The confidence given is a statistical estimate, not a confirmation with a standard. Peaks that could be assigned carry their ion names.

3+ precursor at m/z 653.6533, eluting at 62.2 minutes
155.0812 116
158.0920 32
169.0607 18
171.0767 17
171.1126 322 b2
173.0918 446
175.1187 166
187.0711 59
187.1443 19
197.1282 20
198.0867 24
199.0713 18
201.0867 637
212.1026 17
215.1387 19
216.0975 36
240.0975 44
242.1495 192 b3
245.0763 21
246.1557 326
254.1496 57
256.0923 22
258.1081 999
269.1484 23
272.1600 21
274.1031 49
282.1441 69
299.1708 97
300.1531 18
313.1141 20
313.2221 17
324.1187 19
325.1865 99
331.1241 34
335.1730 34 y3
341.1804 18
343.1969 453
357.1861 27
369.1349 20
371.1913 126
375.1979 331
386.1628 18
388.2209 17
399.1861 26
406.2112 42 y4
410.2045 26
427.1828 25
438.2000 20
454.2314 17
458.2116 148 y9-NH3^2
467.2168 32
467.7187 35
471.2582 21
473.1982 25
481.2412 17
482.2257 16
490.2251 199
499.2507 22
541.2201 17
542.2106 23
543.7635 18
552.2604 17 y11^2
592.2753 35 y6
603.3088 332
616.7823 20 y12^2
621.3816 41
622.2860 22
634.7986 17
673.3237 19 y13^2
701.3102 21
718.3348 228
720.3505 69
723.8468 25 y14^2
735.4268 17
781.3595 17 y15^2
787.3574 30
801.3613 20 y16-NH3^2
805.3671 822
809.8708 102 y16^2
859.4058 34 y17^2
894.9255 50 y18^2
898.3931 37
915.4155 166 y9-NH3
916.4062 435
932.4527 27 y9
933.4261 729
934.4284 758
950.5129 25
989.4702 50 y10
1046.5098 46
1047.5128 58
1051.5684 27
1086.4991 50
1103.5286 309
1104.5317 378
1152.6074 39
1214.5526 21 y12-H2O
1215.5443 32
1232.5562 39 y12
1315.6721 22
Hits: {"AVAVGDTLENGPDKGEAGMK": 0.99}
Chemical formula: C81H135N23O31S | Mass error: -1.8 ppm | Intensity explained: 12% | Bonds covered: 13 of 19 | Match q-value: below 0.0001 | From protein: Urea amidolyase-like protein (SPO3660, Q5LMA3) | Position in protein: 140-159 | Residues whose order the peaks leave open: A1-V2, P12-K14, G15-E16, G18-K20
Probable second peptide in the scan: AEGIQSDLDEAR [z=2] - 175.1187 = y1; 201.0867 = b2; 246.1557 = y2; 258.1081 = b3; 371.1913 = b4; 375.1979 = y3; 490.2251 = y4; 499.2507 = b5; 603.3088 = y5; 701.3102 = b7; 718.3348 = y6; 805.3671 = y7; 933.4261 = y8; 1046.5098 = y9; 1103.5286 = y10

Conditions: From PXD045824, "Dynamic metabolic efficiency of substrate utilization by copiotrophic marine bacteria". Species in the dataset: Alteromonas macleodii and Ruegeria pomeroyi DSS-3. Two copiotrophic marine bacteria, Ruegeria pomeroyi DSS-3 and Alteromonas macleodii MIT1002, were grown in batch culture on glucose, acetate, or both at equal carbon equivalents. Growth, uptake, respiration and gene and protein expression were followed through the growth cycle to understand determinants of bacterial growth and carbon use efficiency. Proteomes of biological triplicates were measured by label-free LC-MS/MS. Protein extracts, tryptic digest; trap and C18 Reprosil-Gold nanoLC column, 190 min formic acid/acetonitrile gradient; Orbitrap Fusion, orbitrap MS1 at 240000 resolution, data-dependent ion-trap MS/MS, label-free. The sample: strain: DSS-3; material: cells; medium: acetate. For digestion, trypsin was used. The instrument in this experiment was Orbitrap Fusion.